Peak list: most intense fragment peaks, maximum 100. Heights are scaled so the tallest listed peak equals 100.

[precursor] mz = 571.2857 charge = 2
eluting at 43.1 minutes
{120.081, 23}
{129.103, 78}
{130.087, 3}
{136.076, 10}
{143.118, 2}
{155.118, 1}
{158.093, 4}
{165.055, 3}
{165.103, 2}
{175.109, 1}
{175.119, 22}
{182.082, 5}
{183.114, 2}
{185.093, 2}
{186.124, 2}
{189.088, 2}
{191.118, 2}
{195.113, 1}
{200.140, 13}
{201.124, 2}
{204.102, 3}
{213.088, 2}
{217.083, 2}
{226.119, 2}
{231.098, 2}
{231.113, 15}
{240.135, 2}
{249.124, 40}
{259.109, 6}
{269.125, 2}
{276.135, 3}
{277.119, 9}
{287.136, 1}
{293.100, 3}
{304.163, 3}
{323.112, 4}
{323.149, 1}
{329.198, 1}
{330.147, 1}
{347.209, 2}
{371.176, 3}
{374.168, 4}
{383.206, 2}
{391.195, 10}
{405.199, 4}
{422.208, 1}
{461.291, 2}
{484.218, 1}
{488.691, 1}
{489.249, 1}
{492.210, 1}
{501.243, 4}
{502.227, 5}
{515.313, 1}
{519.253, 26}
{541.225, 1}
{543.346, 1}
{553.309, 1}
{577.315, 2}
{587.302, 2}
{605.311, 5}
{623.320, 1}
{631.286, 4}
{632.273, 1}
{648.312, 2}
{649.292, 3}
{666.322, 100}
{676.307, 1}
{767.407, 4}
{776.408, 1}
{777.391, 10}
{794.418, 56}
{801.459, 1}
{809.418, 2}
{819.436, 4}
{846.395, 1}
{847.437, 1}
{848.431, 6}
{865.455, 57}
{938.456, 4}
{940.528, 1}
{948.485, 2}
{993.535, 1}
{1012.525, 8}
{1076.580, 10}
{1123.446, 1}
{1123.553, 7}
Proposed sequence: EFAKFQSER
Confidence: almost certain, 99%
Theoretical neutral mass: 1140.5564 Da | Precursor mass error: +0.4 ppm | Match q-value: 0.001
Assignments: 666.322: y5 | 865.455: y7 | 794.418: y6 | 249.124: a2 | 519.253: y4 | 120.081: immonium F | 175.119: y1 | 200.140: internal-AK | 391.195: y3 | 777.391: y6-NH3 | 277.119: b2 | 1012.525: y8 | 259.109: b2-H2O | 848.431: y7-NH3 | 502.227: y4-NH3 | 605.311: b5-H2O | 158.093: y1-NH3 | 374.168: y3-NH3 | 501.243: y4-H2O | 276.135: internal-FQ | 649.292: y5-NH3 | 304.163: y2 | 217.083: internal-SE | 648.312: y5-H2O | 347.209: internal-FAK | 189.088: internal-SE-CO | 847.437: y7-H2O | 623.320: b5 | 330.147: b3-H2O | 776.408: y6-H2O | 287.136: y2-NH3 | 492.210: internal-FQSE

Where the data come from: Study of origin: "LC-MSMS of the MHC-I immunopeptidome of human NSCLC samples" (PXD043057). The sample was prepared from Homo sapiens. Recorded for this sample: material: lung tumor tissue; clinical group: non-small cell lung carcinoma; extract: MHC class I immunoprecipitation (W6/32), eluted peptides. Digestion protocol: none (no protease). The data come from orbitrap.